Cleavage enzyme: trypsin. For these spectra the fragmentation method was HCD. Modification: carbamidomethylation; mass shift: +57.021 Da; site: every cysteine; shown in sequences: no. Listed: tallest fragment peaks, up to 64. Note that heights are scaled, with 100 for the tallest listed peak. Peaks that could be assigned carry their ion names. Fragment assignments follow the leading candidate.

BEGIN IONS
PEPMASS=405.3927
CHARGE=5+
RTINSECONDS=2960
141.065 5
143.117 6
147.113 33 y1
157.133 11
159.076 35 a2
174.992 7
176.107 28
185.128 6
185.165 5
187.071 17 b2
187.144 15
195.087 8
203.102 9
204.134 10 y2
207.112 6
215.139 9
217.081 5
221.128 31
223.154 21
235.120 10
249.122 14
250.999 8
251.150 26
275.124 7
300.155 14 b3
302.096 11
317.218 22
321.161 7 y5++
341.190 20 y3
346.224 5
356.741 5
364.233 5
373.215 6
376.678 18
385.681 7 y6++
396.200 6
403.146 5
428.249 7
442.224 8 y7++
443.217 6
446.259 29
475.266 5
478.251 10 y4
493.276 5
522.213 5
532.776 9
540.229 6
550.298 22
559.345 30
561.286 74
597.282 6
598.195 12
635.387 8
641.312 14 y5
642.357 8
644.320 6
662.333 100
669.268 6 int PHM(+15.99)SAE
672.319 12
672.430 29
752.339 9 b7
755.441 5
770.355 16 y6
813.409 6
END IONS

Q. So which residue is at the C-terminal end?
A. Lysine, i.e. K.

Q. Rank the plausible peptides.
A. DALAPHM(+15.99)SAETLEYHHGK, near certain, 99%
Likely co-fragmented peptide: HLIEGIK, 2+, precursor 405.25. Ions: 251.150 b2; 317.218 y3; 364.233 b3; 446.259 y4; 493.276 b4; 550.298 b5; 559.345 y5; 672.430 y6